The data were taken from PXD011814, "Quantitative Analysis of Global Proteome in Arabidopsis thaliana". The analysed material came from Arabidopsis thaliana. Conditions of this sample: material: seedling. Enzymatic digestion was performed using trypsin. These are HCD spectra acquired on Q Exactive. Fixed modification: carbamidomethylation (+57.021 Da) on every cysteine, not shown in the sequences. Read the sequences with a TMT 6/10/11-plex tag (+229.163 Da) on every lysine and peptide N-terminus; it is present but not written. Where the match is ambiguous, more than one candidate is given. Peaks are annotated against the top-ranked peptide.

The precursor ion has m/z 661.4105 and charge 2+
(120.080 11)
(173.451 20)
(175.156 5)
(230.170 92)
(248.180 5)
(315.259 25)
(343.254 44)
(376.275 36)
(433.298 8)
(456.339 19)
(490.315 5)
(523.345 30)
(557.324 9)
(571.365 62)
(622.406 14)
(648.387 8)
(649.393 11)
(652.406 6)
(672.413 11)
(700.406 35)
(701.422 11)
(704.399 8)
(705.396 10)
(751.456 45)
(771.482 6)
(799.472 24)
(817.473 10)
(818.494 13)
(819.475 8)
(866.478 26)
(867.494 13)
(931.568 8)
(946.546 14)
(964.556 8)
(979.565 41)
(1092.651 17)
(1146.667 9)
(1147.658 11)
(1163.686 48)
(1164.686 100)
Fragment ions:
y1 376.275
y2 523.345
y3 622.406
y4 751.456
y5 866.478
y6 979.565
b1 343.254
b2 456.339
b3 571.365
b4 700.406
b5 799.472
b6 946.546
a1 315.259
a4 672.413
a5 771.482
precursor-H2O^2 652.406
F immonium 120.080
intact tag 230.170
Proposed sequence: LLDEVFK, 99%
Chemical formula: C57[13C]8H106N10[15N]2O16 | Calculated mass: 1320.8059 Da | Explained intensity: 61% | Bond coverage: 6 of 6 | Species: Arabidopsis thaliana